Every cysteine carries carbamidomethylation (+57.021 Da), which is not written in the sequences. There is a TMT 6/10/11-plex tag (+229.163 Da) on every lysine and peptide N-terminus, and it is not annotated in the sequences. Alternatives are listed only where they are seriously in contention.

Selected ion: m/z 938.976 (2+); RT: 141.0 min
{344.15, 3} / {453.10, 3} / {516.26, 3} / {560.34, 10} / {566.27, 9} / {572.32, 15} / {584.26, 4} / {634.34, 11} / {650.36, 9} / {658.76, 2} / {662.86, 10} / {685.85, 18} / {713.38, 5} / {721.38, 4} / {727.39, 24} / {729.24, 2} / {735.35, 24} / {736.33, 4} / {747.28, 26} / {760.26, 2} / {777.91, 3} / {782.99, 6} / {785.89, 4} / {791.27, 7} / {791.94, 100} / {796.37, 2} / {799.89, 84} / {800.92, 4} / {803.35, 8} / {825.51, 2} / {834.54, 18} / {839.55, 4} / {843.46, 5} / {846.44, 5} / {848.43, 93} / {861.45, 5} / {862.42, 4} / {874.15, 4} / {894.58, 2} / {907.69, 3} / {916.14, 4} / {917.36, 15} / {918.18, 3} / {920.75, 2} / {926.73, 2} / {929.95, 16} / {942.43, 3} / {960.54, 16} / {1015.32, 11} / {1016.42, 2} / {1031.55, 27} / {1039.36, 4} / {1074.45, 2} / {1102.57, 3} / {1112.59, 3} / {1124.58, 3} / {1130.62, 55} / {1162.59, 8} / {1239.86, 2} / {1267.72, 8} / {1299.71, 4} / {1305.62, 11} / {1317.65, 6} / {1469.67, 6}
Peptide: NLDSTTVAVHGEEIY (high)
Molecular formula: C79[13C]4H130N19[15N]O29
Calculated mass: 1875.9417 Da
Matched intensity: 60%
Cleavages seen: 12 of 14
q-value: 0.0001
Species: Rattus norvegicus
Order taken from the database: L2-D3, S4-T5
Assignments:
mz,ion
747.28,y6
846.44,y7
917.36,y8
1305.62,y12
344.15,b1
572.32,b3
760.26,b5
861.45,b6
960.54,b7
1031.55,b8
1130.62,b9
1267.72,b10
634.34,b10^2
662.86,b11^2
727.39,b12^2
791.94,b13^2
848.43,b14^2
729.24,y6-18
843.46,b6-18
942.43,b7-18
1112.59,b9-18
1102.57,a9
929.95,parent-18^2
918.18,y8 iso1

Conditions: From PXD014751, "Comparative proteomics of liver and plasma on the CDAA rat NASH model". Taxonomy: Rattus norvegicus. Digest: trypsin. Data were collected with CID fragmentation on Orbitrap Fusion Lumos. Fragment m/z values are accurate only to about 0.5.